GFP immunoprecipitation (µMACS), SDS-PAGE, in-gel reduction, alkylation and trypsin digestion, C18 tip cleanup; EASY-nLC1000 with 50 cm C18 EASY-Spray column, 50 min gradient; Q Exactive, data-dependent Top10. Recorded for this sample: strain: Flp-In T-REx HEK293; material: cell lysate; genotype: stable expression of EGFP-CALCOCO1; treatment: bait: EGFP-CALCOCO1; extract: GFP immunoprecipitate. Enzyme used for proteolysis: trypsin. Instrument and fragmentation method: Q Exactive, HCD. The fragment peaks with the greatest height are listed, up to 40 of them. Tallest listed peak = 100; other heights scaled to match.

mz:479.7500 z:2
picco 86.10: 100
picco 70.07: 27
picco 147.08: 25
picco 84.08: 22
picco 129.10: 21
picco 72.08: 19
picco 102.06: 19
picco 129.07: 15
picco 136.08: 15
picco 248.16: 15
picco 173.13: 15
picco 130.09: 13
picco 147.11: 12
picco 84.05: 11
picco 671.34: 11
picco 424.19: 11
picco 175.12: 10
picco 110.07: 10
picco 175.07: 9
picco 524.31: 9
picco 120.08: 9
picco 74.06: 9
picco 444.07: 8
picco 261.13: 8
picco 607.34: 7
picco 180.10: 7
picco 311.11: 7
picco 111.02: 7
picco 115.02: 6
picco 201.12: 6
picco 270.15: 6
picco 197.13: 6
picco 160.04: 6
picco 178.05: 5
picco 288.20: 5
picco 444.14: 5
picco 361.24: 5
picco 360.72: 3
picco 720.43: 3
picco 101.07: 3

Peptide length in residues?
It has 8 residues.

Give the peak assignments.
imm. L/I at 86.10, a2 at 147.08, imm. K-NH3 at 84.08, y1-H2O at 129.10, imm. Y at 136.08, y2 at 248.16, internal SI-CO at 173.13, y1-NH3 at 130.09, y1 at 147.11, y5 at 671.34, internal IM[+15.9949]Y at 424.19, b2 at 175.07, y4 at 524.31, imm. T at 74.06, internal IM[+15.9949] at 261.13, y5-CH4SO at 607.34, internal M[+15.9949]Y at 311.11, internal SI at 201.12, b3-H2O at 270.15, y3 at 361.24, y6-CH4SO at 720.43

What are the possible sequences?
1. SSIM[+15.9949]YLTK | 99%